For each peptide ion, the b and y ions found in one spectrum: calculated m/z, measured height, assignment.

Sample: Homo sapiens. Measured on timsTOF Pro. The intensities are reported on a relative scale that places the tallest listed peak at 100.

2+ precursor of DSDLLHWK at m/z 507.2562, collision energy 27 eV
318.093 Th / 22.88 <b3>
333.192 Th / 39.36 <y2>
470.251 Th / 72.36 <y3>
583.335 Th / 100.00 <y4>
696.419 Th / 30.86 <y5>
811.446 Th / 18.09 <y6>
898.478 Th / 35.64 <y7>

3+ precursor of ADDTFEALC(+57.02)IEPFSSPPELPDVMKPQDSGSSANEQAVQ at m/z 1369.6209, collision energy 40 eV
246.145 Th / 100.00 <y2>
317.182 Th / 56.15 <y3>
403.146 Th / 18.44 <b4>
445.241 Th / 38.94 <y4>
550.214 Th / 36.47 <b5>
574.283 Th / 27.88 <y5>
679.257 Th / 9.01 <b6>
688.326 Th / 3.69 <y6>
750.294 Th / 53.71 <b7>
773.361 Th / 42.63 <y15++>
846.395 Th / 22.95 <y8>
863.378 Th / 29.91 <b8>
888.415 Th / 24.18 <y17++>
933.427 Th / 30.74 <y9>
990.449 Th / 37.30 <y10>
994.455 Th / 37.30 <y19++>
1023.409 Th / 40.99 <b9>
1050.997 Th / 51.66 <y20++>
1136.493 Th / 41.38 <b10>
1192.508 Th / 19.68 <y12>
1212.571 Th / 17.21 <y23++>
1256.087 Th / 37.70 <y24++>
1265.535 Th / 18.03 <b11>
1417.619 Th / 22.55 <y14>
1421.664 Th / 25.42 <y27++>
1486.185 Th / 41.80 <y28++>
1509.657 Th / 20.50 <b13>
1515.691 Th / 18.44 <b27++>
1622.742 Th / 18.03 <y30++>

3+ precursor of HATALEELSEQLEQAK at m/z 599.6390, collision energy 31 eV
310.151 Th / 51.51 <b3>
346.208 Th / 73.05 <y3>
358.701 Th / 59.86 <y6++>
376.682 Th / 100.00 <b7++>
381.188 Th / 65.28 <b4>
466.738 Th / 59.86 <y8++>
475.251 Th / 60.50 <y4>
494.272 Th / 79.64 <b5>
523.280 Th / 62.26 <y9++>
541.262 Th / 68.26 <b10++>
588.335 Th / 47.90 <y5>
605.291 Th / 80.86 <b11++>
623.315 Th / 85.64 <b6>
716.394 Th / 65.28 <y6>
726.354 Th / 50.29 <b13++>
752.357 Th / 82.03 <b7>
845.436 Th / 47.31 <y7>
865.441 Th / 28.15 <b8>
932.468 Th / 29.35 <y8>
952.473 Th / 53.91 <b9>
1045.552 Th / 34.74 <y9>
1081.516 Th / 56.30 <b10>

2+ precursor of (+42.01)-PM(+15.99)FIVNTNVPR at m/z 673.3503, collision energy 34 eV
272.172 Th / 54.20 <y2>
287.106 Th / 27.49 <b2>
371.240 Th / 25.90 <y3>
434.174 Th / 100.00 <b3>
485.283 Th / 19.13 <y4>
547.258 Th / 73.68 <b4>
586.331 Th / 16.74 <y5>
646.327 Th / 30.27 <b5>
700.374 Th / 50.98 <y6>
760.370 Th / 30.27 <b6>
799.442 Th / 70.12 <y7>
912.526 Th / 61.77 <y8>
1059.595 Th / 72.12 <y9>
1074.529 Th / 16.33 <b9>

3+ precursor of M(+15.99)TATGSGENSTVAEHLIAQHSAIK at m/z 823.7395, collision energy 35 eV
249.090 Th / 59.72 <b2>
320.127 Th / 77.83 <b3>
331.234 Th / 99.32 <y3>
418.266 Th / 53.71 <y4>
421.175 Th / 100.00 <b4>
555.325 Th / 70.46 <y5>
565.229 Th / 33.54 <b6>
659.367 Th / 87.94 <y12++>
683.383 Th / 38.26 <y6>
754.421 Th / 57.03 <y7>
859.963 Th / 79.88 <y16++>
867.505 Th / 18.79 <y8>
980.589 Th / 52.34 <y9>
996.511 Th / 54.35 <y19++>
1025.022 Th / 50.34 <y20++>
1075.545 Th / 55.71 <y21++>
1111.064 Th / 76.51 <y22++>
1162.053 Th / 58.40 <b23++>

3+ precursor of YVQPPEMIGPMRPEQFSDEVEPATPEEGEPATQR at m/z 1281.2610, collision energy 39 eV
391.198 Th / 78.71 <b3>
691.831 Th / 41.85 <y13++>
748.873 Th / 43.97 <b13++>
1016.464 Th / 43.97 <y9>
1113.517 Th / 56.01 <y10>
1230.564 Th / 100.00 <b21++>
1382.655 Th / 76.61 <y13>

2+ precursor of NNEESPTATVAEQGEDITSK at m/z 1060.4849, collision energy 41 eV
335.193 Th / 58.20 <y3>
358.136 Th / 37.55 <b3>
487.178 Th / 42.26 <b4>
574.210 Th / 32.86 <b5>
692.346 Th / 55.86 <y6>
749.368 Th / 62.45 <y7>
843.348 Th / 100.00 <b8>
1006.469 Th / 48.83 <y9>
1043.464 Th / 34.74 <b10>
1077.506 Th / 17.37 <y10>

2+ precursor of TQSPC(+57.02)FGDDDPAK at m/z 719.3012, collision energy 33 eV
230.114 Th / 21.36 <b2>
315.203 Th / 61.96 <y3>
317.146 Th / 93.99 <b3>
545.257 Th / 51.27 <y5>
717.305 Th / 44.02 <y7>
721.297 Th / 15.38 <b6>
778.319 Th / 22.22 <b7>
864.373 Th / 35.03 <y8>
1024.404 Th / 4.27 <y9>
1121.457 Th / 100.00 <y10>
1208.489 Th / 40.16 <y11>

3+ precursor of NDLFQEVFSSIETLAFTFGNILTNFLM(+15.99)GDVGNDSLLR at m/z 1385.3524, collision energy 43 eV
343.161 Th / 15.32 <b3>
490.230 Th / 75.83 <b4>
774.410 Th / 83.89 <y7>
834.406 Th / 43.55 <y15++>
846.399 Th / 29.83 <b7>
873.479 Th / 83.06 <y8>
988.506 Th / 90.33 <y9>
993.468 Th / 69.34 <b8>
1033.023 Th / 100.00 <y19++>
1157.081 Th / 63.72 <y21++>
1409.658 Th / 17.74 <b12>

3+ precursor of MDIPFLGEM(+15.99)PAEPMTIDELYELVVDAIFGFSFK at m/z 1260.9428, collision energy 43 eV
294.181 Th / 82.18 <y2>
381.213 Th / 40.60 <y3>
585.303 Th / 100.00 <y5>
604.280 Th / 88.13 <b5>
732.372 Th / 54.44 <y6>
774.385 Th / 94.04 <b7>
916.493 Th / 67.33 <y8>
1050.464 Th / 34.64 <b9>
1130.588 Th / 74.27 <y10>

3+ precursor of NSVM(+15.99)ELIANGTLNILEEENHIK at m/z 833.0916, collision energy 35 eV
301.151 Th / 47.12 <b3>
397.256 Th / 71.73 <y3>
448.186 Th / 38.21 <b4>
506.259 Th / 28.78 <y8++>
511.299 Th / 64.94 <y4>
577.229 Th / 80.13 <b5>
619.822 Th / 100.00 <y10++>
676.364 Th / 68.07 <y11++>
690.313 Th / 4.71 <b6>
755.399 Th / 34.55 <y13++>
769.384 Th / 5.76 <y6>
803.397 Th / 35.08 <b7>
812.420 Th / 52.34 <y14++>
847.939 Th / 41.36 <y15++>
874.434 Th / 38.21 <b8>
898.427 Th / 49.73 <y7>
904.481 Th / 79.59 <y16++>
961.023 Th / 58.64 <y17++>
1011.511 Th / 53.91 <y8>
1025.544 Th / 29.32 <y18++>
1099.062 Th / 49.73 <y19++>
1351.722 Th / 15.19 <y11>